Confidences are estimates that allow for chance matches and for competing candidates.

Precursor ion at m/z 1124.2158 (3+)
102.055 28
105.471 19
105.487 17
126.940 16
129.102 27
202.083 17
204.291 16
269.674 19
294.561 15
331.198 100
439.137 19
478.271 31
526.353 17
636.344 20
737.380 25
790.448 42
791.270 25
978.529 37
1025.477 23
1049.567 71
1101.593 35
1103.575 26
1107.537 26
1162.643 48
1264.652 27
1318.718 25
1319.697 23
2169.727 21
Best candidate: NSEEDTDVITDKNDVYDVGVLAQITSAFPSK, 90%
Error: +4.6 ppm
Bond coverage: 10 of 30
Protein's organism: Saccharomyces cerevisiae
Measured neutral mass: 3369.626 Da
Residues whose order the peaks leave open: N1-S2, E3-D7, V8-V18, G19-V20, Q23-I24, S26-A27, P29-K31
Ions assigned: imm E = 102.06, y1-H2O = 129.10, b2 = 202.08, y3 = 331.20, y4 = 478.27, y6 = 636.34, y7 = 737.38, b7 = 791.27, y9 = 978.53, y10 = 1049.57, y11 = 1162.64, y13 = 1318.72

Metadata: Origin (species): Saccharomyces cerevisiae. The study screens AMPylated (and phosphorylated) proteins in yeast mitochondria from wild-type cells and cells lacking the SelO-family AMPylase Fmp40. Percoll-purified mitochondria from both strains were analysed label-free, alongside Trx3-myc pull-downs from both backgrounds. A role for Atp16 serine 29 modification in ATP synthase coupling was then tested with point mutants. The sample: material: mitochondria; genotype: wild type; method: Orbitrap Exploris 480, DDA positive mode. Protease used: trypsin. The fragmentation method was HCD.